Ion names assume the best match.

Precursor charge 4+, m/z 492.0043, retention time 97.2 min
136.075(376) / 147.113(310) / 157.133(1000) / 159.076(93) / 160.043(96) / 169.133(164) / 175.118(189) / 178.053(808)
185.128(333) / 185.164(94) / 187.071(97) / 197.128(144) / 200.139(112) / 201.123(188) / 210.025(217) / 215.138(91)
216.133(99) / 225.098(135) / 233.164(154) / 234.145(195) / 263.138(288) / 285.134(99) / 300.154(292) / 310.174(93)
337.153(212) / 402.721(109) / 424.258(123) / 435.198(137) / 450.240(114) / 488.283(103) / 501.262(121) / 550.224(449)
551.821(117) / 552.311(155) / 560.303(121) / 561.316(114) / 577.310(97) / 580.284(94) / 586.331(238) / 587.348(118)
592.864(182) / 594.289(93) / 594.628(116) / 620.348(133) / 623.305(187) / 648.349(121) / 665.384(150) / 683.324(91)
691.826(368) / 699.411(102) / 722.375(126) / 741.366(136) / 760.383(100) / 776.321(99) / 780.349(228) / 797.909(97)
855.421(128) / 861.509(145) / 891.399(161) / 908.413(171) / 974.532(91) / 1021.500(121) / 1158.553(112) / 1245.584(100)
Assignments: 147.113 y1 +K; 234.145 y2 +S; 337.153 y3 +C; 450.240 y4 +L; 780.349 y7 +SNE; 908.413 y8 +Q; 1021.500 y9 +I; 1158.553 y10 +H; 1245.584 y11 +S; 623.305 y11^2; 691.826 y12^2 +H; 741.366 y13^2 +V; 797.909 y14^2 +L; 855.421 y15^2 +D; 594.289 y16^3 +A; 185.128 b2 +AL; 216.133 y2-18; 891.399 y8-17; 683.324 y12-17^2; 157.133 a2; 300.154 int. LAD; 594.628 y16^3 isotope
Sequence: ALADLVHSHIQSNELCSK (prob. 0.99)
Modifications: none
Elemental formula: C83H137N25O28S
Calculated monoisotopic mass: 1963.9786 Da
Precursor error: +4.8 ppm
Explained intensity: 41%
Bonds covered: 14 of 17
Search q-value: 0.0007
Source protein: Ferrochelatase, mitochondrial (FECH, P22830)
Residues: 380-397
Organism: Homo sapiens
Measured neutral mass: 1963.988 Da

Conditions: Organisms in this study: Homo sapiens and Mus musculus. The enzyme used for digestion was trypsin. The instrument in this experiment was Q Exactive.